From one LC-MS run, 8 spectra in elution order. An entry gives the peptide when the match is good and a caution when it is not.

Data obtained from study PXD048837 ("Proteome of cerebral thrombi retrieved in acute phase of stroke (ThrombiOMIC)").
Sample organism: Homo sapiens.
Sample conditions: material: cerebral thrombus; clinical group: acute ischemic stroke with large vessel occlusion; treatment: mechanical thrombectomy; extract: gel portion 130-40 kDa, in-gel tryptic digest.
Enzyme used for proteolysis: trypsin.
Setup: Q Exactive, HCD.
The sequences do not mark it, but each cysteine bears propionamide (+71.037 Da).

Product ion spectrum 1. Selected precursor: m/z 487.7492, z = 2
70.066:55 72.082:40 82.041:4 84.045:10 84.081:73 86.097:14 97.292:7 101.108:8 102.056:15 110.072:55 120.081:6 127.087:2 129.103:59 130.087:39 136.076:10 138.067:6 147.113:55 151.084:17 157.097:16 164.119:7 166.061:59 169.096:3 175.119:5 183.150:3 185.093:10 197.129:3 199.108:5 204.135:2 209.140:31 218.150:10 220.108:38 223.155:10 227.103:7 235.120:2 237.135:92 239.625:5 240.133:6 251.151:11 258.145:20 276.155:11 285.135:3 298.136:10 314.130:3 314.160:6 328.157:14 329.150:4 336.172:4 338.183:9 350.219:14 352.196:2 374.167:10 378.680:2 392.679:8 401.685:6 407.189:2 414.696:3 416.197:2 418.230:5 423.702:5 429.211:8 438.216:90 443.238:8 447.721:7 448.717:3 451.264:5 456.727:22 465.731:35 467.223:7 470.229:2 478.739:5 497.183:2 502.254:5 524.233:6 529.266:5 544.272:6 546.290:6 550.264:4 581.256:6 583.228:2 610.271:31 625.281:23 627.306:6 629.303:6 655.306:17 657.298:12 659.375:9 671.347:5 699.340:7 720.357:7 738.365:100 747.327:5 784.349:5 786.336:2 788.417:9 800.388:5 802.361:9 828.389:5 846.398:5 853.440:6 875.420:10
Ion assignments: 70.066 imm. P; 72.082 imm. V; 84.045 imm. E-H2O; 84.081 imm. K-NH3; 86.097 imm. L/I; 101.108 imm. K; 102.056 imm. E; 110.072 imm. H; 129.103 y1-H2O; 130.087 y1-NH3; 147.113 y1; 199.108 internal TP; 209.140 a2; 223.155 internal HL-CO; 237.135 b2; 251.151 internal HL; 258.145 y2-H2O; 276.155 y2; 350.219 b3; 352.196 internal HLT; 414.696 b7²⁺; 429.211 y7-H2O²⁺; 438.216 y7²⁺; 451.264 b4; 478.739 precursor-H2O²⁺; 524.233 y4; 625.281 y5; 671.347 a6; 699.340 b6; 720.357 y6-H2O; 738.365 y6; 800.388 a7; 828.389 b7; 875.420 y7
Candidates:
1. VHLTPEEK, carrying a sodium ion in place of a proton (+21.982 Da) at an undetermined site (confidence 0.90)
Observed mass: 973.484 Da

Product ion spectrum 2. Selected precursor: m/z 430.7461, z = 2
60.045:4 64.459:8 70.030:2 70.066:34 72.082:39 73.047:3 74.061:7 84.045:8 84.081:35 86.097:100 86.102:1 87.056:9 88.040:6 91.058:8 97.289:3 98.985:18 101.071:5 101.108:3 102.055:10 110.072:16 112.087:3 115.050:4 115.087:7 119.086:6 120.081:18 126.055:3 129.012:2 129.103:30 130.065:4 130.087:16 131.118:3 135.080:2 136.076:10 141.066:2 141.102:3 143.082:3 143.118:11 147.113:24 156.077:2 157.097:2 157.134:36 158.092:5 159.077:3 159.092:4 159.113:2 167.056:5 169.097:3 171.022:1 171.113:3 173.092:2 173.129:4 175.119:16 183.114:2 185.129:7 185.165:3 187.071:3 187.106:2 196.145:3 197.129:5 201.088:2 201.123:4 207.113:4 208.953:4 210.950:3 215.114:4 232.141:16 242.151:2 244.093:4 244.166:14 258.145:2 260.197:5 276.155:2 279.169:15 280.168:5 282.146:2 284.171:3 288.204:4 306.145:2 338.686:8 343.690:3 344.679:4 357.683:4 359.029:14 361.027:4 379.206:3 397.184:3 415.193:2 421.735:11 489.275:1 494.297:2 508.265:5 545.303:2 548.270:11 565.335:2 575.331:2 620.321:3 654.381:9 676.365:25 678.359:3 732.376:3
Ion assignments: none made
Candidates: none found
Observed mass: 859.478 Da

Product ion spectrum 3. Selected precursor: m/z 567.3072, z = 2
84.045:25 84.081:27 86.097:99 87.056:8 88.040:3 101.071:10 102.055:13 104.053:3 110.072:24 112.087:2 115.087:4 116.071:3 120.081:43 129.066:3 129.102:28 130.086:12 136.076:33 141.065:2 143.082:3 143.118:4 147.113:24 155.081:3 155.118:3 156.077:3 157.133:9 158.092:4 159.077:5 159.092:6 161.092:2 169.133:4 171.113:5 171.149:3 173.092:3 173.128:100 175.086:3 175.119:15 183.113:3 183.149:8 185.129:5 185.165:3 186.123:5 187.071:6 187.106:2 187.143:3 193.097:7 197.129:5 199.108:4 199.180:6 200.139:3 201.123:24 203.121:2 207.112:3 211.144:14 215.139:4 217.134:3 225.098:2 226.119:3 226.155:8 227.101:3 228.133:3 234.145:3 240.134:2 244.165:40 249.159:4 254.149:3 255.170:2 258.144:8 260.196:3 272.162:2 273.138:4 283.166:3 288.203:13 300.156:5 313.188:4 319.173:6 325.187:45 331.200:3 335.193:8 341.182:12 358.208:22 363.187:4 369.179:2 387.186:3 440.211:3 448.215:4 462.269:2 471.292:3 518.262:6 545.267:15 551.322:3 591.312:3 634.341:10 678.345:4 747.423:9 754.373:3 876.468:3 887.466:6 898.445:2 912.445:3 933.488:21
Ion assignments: 84.045 imm. E-H2O; 84.081 imm. K-NH3; 86.097 imm. L/I; 102.055 imm. E; 129.102 y1-H2O; 130.086 y1-NH3; 147.113 y1; 173.128 a2; 183.113 b2-H2O; 201.123 b2; 234.145 y2; 240.134 b3-H2O; 258.144 b3; 300.156 internal LGE; 335.193 y3; 369.179 b4-H2O; 387.186 b4; 634.341 y6; 747.423 y7; 876.468 y8; 933.488 y9
Candidates:
1. SLGEIS[+27.9949]ALTSK (confidence 0.75)
2. SLGEISALT[+27.9949]SK (confidence 0.10)
3. something unlisted (confidence 0.15)
Too few site-determining ions to place the modification firmly.
Observed mass: 1132.600 Da

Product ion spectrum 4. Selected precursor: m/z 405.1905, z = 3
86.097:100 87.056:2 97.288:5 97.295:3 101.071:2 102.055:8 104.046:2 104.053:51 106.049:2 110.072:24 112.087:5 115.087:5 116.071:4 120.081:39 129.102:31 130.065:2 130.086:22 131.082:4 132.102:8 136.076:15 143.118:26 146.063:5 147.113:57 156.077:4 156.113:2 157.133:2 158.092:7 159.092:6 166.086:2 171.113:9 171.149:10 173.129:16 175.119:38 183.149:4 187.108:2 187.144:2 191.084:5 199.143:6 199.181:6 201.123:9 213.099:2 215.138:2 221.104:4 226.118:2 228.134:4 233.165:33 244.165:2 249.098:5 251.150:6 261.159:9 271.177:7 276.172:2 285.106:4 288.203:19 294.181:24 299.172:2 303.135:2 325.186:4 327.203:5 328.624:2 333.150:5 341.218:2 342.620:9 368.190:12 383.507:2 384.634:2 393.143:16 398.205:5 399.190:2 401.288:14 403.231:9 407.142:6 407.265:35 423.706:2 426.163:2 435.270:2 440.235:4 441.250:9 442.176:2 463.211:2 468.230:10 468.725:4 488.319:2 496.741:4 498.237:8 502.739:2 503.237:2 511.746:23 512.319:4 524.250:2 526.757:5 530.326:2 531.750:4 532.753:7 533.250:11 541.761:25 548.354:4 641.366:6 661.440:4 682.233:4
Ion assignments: 86.097 imm. L/I; 87.056 imm. N; 102.055 imm. E; 104.053 imm. M; 112.087 imm. R-NH3; 158.092 y1-NH3; 175.119 y1; 191.084 a2; 271.177 y2-NH3; 288.203 y2; 333.150 y5-NH3²⁺; 398.205 y6²⁺; 399.190 precursor-H2O³⁺; 401.288 y3; 532.753 y9-H2O²⁺; 533.250 y9-NH3²⁺; 541.761 y9²⁺
Candidates:
1. MSAEINEIIR + a calcium ion in place of two protons (+37.947 Da) (site open) (confidence 0.90)
Observed mass: 1212.550 Da

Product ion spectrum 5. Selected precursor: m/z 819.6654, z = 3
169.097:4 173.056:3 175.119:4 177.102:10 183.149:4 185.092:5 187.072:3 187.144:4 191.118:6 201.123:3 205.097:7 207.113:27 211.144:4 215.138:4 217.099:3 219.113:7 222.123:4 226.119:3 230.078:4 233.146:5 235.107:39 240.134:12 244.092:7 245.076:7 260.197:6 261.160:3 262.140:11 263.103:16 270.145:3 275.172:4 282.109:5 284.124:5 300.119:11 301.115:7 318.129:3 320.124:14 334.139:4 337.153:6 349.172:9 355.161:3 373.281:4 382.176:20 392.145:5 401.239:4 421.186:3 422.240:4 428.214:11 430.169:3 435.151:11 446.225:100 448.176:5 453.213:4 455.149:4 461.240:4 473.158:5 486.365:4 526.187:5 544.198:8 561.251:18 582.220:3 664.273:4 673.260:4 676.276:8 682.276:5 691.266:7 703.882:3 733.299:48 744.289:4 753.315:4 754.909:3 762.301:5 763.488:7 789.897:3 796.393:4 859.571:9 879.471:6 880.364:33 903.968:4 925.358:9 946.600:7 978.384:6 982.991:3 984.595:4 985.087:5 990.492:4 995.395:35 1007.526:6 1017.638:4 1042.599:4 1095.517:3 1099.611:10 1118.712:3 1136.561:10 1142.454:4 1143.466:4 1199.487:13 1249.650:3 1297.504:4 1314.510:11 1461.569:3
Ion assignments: 173.056 internal GD; 177.102 internal GF-CO; 185.092 internal PS; 187.072 internal DA; 191.118 internal FA-CO; 205.097 internal GF; 207.113 a2; 217.099 b2-H2O; 219.113 internal FA; 230.078 internal GGD; 235.107 b2; 244.092 internal GDA; 262.140 y2; 263.103 internal FD; 282.109 internal DPS-H2O; 300.119 internal DPS; 301.115 internal AGGD; 320.124 internal FDG; 334.139 internal DAF; 349.172 y3; 382.176 b3; 428.214 y4-H2O; 435.151 internal DGFD; 446.225 y4; 453.213 b4; 561.251 y5; 664.273 b7-H2O; 676.276 y6; 682.276 b7; 733.299 y7; 753.315 b8; 880.364 y8; 925.358 b10; 978.384 b11-H2O; 995.395 y9; 1142.454 y10; 1143.466 b12; 1199.487 y11; 1297.504 b14-H2O; 1314.510 y12; 1461.569 y13
Candidates:
1. AYFAGGDAGDAFDGFDFGDDPSDK (confidence 0.99)
Share of listed intensity explained: 66%
Observed mass: 2455.974 Da
Order not fixed by the main ion series: A1-Y2, G5-D7, G9-D10, D23-K24

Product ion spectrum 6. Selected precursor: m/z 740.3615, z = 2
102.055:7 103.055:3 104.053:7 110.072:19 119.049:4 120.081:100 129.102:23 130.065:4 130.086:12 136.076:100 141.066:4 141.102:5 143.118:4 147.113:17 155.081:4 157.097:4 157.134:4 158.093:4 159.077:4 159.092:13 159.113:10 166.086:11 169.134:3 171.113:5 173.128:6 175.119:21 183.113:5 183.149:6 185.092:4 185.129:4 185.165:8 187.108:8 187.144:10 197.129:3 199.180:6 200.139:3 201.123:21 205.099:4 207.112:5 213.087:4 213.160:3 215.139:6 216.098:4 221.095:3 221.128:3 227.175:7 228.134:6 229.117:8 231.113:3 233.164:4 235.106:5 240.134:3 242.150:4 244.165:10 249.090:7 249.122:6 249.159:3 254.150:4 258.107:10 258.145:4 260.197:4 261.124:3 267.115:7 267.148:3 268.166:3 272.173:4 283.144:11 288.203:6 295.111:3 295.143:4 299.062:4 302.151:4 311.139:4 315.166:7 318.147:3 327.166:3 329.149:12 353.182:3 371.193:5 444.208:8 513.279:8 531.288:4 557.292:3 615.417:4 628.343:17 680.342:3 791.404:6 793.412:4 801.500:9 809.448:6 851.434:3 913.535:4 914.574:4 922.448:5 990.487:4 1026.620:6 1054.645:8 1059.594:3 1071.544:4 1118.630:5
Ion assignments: 102.055 imm. E; 120.081 imm. F; 136.076 imm. Y; 159.113 a2; 166.086 y1; 187.108 b2; 311.139 y2-H2O; 315.166 b3; 329.149 y2; 353.182 internal QEI-H2O; 371.193 internal QEI; 444.208 b4; 557.292 b5
Candidates:
1. SVQEIQATFFYF (confidence 0.60)
2. something unlisted (confidence 0.40)
Observed mass: 1478.708 Da

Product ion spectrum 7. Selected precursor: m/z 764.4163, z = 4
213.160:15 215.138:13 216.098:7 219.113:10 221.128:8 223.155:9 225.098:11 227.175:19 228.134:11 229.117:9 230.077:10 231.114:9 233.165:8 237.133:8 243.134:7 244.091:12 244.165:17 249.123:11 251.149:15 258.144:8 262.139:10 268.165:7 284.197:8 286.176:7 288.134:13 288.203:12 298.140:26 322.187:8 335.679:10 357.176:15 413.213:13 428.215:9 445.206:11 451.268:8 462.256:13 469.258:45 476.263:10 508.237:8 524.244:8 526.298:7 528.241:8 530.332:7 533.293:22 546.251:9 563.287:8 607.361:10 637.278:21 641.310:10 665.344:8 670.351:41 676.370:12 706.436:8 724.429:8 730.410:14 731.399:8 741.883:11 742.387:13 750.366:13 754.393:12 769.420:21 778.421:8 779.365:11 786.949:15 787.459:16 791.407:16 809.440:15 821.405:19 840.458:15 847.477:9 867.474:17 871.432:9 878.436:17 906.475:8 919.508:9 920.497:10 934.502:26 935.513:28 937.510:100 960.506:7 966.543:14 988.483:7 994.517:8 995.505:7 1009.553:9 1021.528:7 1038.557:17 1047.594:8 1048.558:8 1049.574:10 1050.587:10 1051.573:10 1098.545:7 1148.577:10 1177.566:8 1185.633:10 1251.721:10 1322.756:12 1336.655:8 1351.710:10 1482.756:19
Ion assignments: 213.160 internal LV; 215.138 internal TL; 221.128 internal FT-CO; 223.155 internal HL-CO; 227.175 b2; 229.117 internal LD; 231.114 internal FT-H2O; 237.133 internal VH; 249.123 internal FT; 251.149 internal HL; 258.144 y5-H2O²⁺; 262.139 y2; 268.165 internal PAV; 286.176 internal TLA; 298.140 internal PAE; 322.187 internal AHL; 335.679 y6²⁺; 445.206 internal PAEF; 462.256 y4; 469.258 y9²⁺; 476.263 internal PAVHA; 533.293 y5; 641.310 b5; 670.351 y6; 730.410 b13²⁺; 741.883 y14²⁺; 742.387 y14²⁺ isotope; 754.393 b6; 769.420 y7; 786.949 b14²⁺; 840.458 y8; 867.474 b7; 919.508 y9-H2O; 935.513 b17²⁺; 937.510 y9; 966.543 b8; 1021.528 y10-NH3; 1038.557 y10; 1049.574 b9-H2O; 1185.633 y11; 1251.721 b11; 1322.756 b12; 1482.756 y14
Candidates:
1. LLSH[+15.9949]CLLVTLAAHLPAEFTPAVHASLDK (confidence 0.70)
2. something unlisted (confidence 0.30)
Observed mass: 3053.636 Da

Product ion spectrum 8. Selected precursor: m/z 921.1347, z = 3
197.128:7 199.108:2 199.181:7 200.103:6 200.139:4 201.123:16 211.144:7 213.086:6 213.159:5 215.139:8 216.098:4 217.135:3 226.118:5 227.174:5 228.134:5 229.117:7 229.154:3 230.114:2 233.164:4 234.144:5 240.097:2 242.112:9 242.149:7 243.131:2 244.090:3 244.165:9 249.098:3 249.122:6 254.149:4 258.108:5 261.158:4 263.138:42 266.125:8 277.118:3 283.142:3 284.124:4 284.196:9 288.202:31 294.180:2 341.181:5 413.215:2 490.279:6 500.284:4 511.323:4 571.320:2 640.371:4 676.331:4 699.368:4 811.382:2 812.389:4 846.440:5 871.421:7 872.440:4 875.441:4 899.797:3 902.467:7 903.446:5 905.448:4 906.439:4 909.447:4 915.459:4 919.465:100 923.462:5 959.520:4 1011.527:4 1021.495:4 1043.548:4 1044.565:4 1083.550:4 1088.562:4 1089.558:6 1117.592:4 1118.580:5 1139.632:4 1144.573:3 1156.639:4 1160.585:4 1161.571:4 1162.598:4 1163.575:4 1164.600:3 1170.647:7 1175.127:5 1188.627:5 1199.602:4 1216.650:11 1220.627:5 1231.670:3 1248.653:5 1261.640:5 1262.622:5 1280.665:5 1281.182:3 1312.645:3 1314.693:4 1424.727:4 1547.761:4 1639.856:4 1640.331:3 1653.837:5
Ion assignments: none made
Candidates: unidentified
Observed mass: 2760.382 Da